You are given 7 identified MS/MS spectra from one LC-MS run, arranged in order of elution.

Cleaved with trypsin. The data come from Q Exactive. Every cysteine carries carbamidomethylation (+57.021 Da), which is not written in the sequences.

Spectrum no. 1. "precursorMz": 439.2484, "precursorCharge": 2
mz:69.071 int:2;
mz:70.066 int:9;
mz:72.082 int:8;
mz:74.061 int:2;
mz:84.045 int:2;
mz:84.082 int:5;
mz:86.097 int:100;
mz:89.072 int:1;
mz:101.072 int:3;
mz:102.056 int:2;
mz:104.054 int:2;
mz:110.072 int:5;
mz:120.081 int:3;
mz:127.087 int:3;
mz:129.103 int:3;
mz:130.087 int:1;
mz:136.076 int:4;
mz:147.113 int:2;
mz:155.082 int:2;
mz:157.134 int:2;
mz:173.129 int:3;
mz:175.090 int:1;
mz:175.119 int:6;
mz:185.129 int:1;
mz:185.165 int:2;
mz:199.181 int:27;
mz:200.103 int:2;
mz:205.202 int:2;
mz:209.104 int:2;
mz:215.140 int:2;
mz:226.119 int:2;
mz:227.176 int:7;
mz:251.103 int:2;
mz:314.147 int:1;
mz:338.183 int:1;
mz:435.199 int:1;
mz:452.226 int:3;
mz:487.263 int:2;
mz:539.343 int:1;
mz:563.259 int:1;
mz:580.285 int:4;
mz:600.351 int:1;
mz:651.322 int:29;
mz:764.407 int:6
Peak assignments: y1 +R (175.12) | y2 +Y (338.18) | y3 +N (452.23) | y4 +Q (580.29) | y5 +A (651.32) | y6 +L (764.41) | b2 +IL (227.18) | y3-17 (435.20) | y4-17 (563.26) | a2 (199.18) | LA-28 internal (157.13) | LA internal (185.13) | AQ internal (200.10) | AQN internal (314.15) | immonium Q-17 (84.05) | immonium L/I (86.10) | immonium Q (101.07) | immonium Y (136.08)
Putative IDs:
  ILAQNYR, 99%
Monoisotopic mass: 876.4818 Da
Backbone bonds with an ion: 6 of 6
Residues the ladder does not order: none

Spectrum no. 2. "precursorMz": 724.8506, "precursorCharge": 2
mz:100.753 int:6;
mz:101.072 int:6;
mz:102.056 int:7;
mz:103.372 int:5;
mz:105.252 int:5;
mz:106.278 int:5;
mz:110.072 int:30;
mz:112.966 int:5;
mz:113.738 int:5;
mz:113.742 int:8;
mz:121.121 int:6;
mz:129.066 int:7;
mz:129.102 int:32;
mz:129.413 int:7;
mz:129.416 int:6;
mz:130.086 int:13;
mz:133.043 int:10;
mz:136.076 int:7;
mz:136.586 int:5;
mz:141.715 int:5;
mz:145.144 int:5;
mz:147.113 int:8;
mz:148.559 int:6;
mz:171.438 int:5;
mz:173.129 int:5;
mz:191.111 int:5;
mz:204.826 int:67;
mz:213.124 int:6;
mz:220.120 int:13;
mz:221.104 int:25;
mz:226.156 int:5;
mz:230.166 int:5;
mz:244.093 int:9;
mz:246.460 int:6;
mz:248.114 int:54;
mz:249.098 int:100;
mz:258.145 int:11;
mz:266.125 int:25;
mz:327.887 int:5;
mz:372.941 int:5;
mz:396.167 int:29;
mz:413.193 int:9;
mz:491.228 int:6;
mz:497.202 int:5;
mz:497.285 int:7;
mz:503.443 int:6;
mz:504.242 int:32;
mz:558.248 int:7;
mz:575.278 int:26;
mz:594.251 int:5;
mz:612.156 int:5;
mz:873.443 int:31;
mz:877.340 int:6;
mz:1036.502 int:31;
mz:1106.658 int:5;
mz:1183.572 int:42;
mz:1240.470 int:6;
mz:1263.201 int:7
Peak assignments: y1 +K (147.11) | y5 (504.24) | y6 +A (575.28) | y9 +GQL (873.44) | y10 +Y (1036.50) | y11 +F (1183.57) | b2 +QH (266.13) | b3 +F (413.19) | y1-18 (129.10) | y1-17 (130.09) | y2-18 (258.15) | b2-18 (248.11) | b2-17 (249.10) | b3-17 (396.17) | b4-18 (558.25) | a1 (101.07) | AG internal (129.07) | NE internal (244.09) | immonium E (102.06) | immonium H (110.07) | immonium Y (136.08)
Putative IDs:
  QHFYGQLAGGNEK, 99%
Monoisotopic mass: 1447.6844 Da
Backbone bonds with an ion: 6 of 12
Residues the ladder does not order: Q1-H2, G5-L7, G9-E12

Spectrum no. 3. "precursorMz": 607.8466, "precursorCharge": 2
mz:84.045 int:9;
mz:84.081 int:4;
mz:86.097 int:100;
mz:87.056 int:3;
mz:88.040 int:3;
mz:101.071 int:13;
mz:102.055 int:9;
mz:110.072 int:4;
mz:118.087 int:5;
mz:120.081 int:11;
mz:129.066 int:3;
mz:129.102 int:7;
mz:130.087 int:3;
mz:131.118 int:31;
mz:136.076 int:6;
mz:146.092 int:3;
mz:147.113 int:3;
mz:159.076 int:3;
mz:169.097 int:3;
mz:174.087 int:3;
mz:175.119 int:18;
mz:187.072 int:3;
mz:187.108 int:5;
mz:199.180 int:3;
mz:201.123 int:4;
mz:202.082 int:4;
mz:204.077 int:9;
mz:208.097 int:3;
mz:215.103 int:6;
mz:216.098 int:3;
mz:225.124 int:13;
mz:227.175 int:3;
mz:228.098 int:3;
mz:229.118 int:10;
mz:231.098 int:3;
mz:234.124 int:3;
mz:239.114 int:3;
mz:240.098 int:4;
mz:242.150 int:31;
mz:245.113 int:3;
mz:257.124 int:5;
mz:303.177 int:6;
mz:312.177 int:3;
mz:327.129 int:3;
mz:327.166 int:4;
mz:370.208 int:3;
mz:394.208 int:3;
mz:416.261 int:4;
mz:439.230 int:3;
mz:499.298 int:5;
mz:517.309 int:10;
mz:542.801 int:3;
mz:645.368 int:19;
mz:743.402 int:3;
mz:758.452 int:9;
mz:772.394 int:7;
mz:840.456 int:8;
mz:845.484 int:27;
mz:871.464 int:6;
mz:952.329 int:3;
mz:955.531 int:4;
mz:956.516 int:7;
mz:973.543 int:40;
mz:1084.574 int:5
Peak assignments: y1 +R (175.12) | y2 +Q (303.18) | y3 +L (416.26) | y4 +T (517.31) | y5 +Q (645.37) | y6 +I (758.45) | y7 +S (845.48) | y8 +Q (973.54) | b2 +IQ (242.15) | b3 +Q (370.21) | y4-18 (499.30) | y8-18 (955.53) | y8-17 (956.52) | y9-17 (1084.57) | b2-17 (225.12) | b4-18 (439.23) | SI internal (201.12) | QS internal (216.10) | QQ internal (257.12) | immonium Q-17 (84.05) | immonium L/I (86.10) | immonium Q (101.07)
Putative IDs:
  IQQSIQTLQR, 99%
Monoisotopic mass: 1213.6779 Da
Backbone bonds with an ion: 8 of 9
Residues the ladder does not order: I1-Q2

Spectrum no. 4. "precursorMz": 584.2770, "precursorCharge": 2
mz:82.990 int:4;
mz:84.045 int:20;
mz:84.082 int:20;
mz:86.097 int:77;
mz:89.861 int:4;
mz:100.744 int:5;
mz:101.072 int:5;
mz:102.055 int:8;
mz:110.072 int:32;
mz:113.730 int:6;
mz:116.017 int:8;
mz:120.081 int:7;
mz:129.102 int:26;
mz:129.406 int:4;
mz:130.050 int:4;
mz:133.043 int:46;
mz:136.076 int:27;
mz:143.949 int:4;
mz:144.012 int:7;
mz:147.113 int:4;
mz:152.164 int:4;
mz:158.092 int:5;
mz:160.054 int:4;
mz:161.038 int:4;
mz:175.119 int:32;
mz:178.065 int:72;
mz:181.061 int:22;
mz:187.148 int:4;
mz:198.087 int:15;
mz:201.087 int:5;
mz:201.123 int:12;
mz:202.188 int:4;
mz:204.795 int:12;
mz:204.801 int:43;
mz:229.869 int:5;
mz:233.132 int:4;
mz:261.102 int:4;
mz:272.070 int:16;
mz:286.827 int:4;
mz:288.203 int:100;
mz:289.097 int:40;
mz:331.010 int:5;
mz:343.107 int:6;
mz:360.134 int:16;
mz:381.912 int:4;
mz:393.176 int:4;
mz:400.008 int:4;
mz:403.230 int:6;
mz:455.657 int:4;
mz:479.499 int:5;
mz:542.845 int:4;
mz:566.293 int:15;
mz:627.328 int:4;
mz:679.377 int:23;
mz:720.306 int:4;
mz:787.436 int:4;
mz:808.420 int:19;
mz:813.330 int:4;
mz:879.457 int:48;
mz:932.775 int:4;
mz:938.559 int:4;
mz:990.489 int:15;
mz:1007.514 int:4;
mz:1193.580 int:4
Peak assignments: y1 +R (175.12) | y2 +L (288.20) | y3 +D (403.23) | y4 +Y (566.29) | y5 +L (679.38) | y6 +E (808.42) | y7 +A (879.46) | y8 +Q (1007.51) | b2 +CQ (289.10) | b3 +A (360.13) | y1-17 (158.09) | y8-17 (990.49) | b2-17 (272.07) | b3-17 (343.11) | a1 (133.04) | a2 (261.10) | AE internal (201.09) | immonium E-18 (84.05) | immonium L/I (86.10) | immonium Q (101.07) | immonium E (102.06) | immonium Y (136.08)
Putative IDs:
  CQAELYDLR, 99%
Monoisotopic mass: 1166.5390 Da
Backbone bonds with an ion: 8 of 8
Residues the ladder does not order: none

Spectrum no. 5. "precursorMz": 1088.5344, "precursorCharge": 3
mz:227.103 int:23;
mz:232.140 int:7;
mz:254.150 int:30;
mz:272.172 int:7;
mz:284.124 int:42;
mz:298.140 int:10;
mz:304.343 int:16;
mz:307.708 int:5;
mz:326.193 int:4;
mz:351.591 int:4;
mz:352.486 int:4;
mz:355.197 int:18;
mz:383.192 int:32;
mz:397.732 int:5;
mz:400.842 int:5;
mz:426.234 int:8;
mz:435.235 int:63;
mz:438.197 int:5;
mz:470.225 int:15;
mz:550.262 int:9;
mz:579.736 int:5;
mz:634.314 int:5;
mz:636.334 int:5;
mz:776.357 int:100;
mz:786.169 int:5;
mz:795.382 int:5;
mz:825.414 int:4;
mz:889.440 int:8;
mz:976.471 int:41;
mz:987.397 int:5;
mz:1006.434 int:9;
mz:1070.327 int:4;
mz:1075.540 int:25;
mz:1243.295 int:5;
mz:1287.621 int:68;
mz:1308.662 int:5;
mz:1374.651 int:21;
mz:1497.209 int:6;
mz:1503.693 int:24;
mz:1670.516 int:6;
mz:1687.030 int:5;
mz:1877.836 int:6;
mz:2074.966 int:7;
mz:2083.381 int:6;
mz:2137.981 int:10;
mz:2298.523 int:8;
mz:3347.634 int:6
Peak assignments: y2 +PR (272.17) | y3 +Y (435.24) | y4 +D (550.26) | y6 +PE (776.36) | y7 +L (889.44) | y8 +S (976.47) | y9 +V (1075.54) | y11 +PD (1287.62) | y12 +S (1374.65) | y13 +E (1503.69) | y19 (2137.98) | b3-18 (254.15) | b7-18 (636.33) | PE internal (227.10) | PEG internal (284.12) | APE internal (298.14) | PEGV internal (383.19) | PEGVS internal (470.23)
Putative IDs:
  VTAPEGVSTVGKPYGM(ox)GLESPDVSLPEDYPR, 90%
Monoisotopic mass: 3262.5704 Da
Backbone bonds with an ion: 11 of 30
Residues the ladder does not order: V1-K12, P13-L18, P21-D22, P26-E27, P30-R31

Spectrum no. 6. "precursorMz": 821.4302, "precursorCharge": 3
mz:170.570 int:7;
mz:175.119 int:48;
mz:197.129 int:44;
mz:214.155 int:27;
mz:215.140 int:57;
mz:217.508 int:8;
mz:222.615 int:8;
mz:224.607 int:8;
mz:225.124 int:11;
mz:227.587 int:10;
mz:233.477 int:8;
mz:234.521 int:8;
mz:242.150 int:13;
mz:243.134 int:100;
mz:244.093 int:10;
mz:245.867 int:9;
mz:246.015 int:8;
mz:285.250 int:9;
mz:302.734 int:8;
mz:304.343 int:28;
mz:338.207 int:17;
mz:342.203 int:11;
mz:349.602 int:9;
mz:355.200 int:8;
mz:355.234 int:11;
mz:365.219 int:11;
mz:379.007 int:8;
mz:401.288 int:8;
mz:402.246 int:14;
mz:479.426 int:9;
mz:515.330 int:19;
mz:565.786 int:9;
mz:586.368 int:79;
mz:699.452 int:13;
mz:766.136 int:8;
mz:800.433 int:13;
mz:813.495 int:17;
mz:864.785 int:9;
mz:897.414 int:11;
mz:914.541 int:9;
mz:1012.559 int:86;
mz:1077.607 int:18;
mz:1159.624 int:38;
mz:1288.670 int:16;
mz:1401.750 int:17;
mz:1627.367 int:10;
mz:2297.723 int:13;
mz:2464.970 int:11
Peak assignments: y1 +R (175.12) | y3 +QV (402.25) | y4 +L (515.33) | y5 +A (586.37) | y6 +I (699.45) | y7 +N (813.50) | y8 +T (914.54) | y9 +Y (1077.61) | b2 +EL (243.13) | b3 +V (342.20) | b2-18 (225.12) | a2 (215.14) | VP internal (197.13) | LQ-28 internal (214.16) | LQ internal (242.15) | NE internal (244.09) | APVS internal (355.20) | VPAP internal (365.22)
Putative IDs:
  ELVPAPVSMANEFYTNIALQVR, 90%
Monoisotopic mass: 2461.2675 Da
Backbone bonds with an ion: 10 of 21
Residues the ladder does not order: E1-L2, P4-F13, Q20-V21

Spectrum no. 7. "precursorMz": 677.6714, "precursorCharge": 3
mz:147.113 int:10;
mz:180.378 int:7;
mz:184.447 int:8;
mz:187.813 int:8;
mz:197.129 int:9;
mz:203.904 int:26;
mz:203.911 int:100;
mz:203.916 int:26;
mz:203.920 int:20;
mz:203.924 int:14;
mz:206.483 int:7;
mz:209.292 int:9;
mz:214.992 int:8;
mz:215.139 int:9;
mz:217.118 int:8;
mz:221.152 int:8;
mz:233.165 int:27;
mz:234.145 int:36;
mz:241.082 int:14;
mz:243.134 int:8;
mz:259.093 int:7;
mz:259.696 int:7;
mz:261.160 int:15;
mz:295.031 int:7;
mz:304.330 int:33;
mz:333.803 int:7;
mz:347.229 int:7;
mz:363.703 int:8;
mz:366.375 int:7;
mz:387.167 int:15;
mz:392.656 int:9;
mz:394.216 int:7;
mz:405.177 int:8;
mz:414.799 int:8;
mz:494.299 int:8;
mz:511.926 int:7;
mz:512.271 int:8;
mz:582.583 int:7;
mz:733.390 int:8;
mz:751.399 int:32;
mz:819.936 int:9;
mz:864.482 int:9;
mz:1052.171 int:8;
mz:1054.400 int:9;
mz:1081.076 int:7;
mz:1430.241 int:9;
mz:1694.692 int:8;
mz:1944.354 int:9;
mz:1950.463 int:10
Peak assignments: y1 +K (147.11) | y2 +S (234.15) | y3 +L (347.23) | y4 +F (494.30) | y6 +EQ (751.40) | y7 +I (864.48) | b2 +FL (261.16) | y2-17 (217.12) | y6-18 (733.39) | a2 (233.17) | EQF-18 internal (387.17) | EQF internal (405.18)
Putative IDs:
  FLIENYEEEIEQFLSK, 90%
Monoisotopic mass: 2029.9884 Da
Backbone bonds with an ion: 7 of 15
Residues the ladder does not order: F1-L2, I3-E9, E11-Q12